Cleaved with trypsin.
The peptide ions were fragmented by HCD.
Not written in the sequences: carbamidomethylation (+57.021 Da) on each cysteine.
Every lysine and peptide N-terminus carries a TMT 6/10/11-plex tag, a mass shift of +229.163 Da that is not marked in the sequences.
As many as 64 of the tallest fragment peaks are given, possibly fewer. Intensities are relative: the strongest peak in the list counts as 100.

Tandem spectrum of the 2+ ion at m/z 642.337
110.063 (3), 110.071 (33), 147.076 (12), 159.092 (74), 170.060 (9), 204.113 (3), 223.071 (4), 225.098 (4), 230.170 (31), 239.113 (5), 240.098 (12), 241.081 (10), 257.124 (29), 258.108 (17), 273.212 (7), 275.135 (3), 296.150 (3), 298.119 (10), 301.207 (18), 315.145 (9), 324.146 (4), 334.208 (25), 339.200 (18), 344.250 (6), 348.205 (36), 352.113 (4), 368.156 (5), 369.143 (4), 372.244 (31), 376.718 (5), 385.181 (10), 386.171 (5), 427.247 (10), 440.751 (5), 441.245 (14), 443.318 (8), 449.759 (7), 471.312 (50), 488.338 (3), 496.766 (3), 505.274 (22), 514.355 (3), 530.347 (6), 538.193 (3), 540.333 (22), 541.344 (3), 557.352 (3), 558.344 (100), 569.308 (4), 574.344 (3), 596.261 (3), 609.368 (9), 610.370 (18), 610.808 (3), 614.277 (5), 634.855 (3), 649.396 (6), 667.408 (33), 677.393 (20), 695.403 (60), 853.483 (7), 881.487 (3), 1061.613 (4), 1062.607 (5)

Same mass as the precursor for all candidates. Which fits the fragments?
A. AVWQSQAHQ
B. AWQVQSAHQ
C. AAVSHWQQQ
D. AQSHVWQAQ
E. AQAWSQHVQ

Best fit: C
Number of matched b and y ions: 3 for A, 3 for B, 12 for C, 4 for D and 3 for E.

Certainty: high, 99%
Annotation: 147.076 = y1 +Q; 275.135 = y2 +Q; 301.207 = b1 +A; 372.244 = b2 +A; 471.312 = b3 +V; 558.344 = b4 +S; 695.403 = b5 +H; 348.205 = b5^2; 881.487 = b6 +W; 441.245 = b6^2; 505.274 = b7^2 +Q; 569.308 = b8^2 +Q; 257.124 = y2-18; 258.108 = y2-17; 385.181 = y3-18; 386.171 = y3-17; 540.333 = b4-18; 677.393 = b5-18; 339.200 = b5-18^2; 496.766 = b7-17^2; 273.212 = a1; 344.250 = a2; 443.318 = a3; 530.347 = a4; 667.408 = a5; 853.483 = a6; 225.098 = int SH; 296.150 = int HW-28; 315.145 = int WQ; 324.146 = int HW; 110.071 = H immonium; 159.092 = W immonium; 230.170 = cleaved tag